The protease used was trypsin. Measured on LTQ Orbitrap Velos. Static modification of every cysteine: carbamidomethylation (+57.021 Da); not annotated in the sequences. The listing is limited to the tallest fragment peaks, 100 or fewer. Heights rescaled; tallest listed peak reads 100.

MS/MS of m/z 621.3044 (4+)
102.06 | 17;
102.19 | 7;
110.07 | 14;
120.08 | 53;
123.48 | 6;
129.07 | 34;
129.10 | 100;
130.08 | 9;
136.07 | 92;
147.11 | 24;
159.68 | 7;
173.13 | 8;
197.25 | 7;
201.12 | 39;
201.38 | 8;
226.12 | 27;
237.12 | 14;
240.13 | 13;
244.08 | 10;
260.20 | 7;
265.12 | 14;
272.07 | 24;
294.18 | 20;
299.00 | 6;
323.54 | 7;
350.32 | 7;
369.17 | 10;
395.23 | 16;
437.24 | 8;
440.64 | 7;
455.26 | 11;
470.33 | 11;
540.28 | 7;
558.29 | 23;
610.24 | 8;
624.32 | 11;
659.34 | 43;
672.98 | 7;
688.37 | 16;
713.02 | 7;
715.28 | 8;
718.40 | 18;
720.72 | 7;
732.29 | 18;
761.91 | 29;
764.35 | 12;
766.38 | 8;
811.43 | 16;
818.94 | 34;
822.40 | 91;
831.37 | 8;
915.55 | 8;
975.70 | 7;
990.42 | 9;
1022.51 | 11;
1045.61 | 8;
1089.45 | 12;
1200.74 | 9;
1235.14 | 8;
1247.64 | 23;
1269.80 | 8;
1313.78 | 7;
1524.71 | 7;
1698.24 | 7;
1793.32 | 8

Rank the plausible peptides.
ECEKEGQFVKPQTVYTYTFK (near certain, 99%)

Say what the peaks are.
102.06 (a1) | 120.08 (imm F) | 129.10 (y1-H2O) | 130.08 (y1-NH3) | 136.07 (imm Y) | 147.11 (y1) | 173.13 (int. TV-CO) | 201.12 (int. TV) | 226.12 (int. PQ) | 237.12 (int. YT-CO) | 265.12 (int. YT) | 272.07 (b2-H2O) | 294.18 (y2) | 395.23 (y3) | 455.26 (int. KPQT) | 540.28 (y4-H2O) | 558.29 (y4) | 624.32 (y10^2+) | 659.34 (y5) | 688.37 (y11^2+) | 715.28 (b6-H2O) | 811.43 (y13^2+) | 822.40 (y6) | 1022.51 (y8) | 1089.45 (b9-H2O) | 1247.64 (y10)

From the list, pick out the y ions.
y1, y2, y3, y4, y5, y6, y8, y10, y11 and y13.

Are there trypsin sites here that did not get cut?
n = 1; after K4.

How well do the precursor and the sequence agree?
We calculate m/z 621.3044, so the error is 0.0 ppm.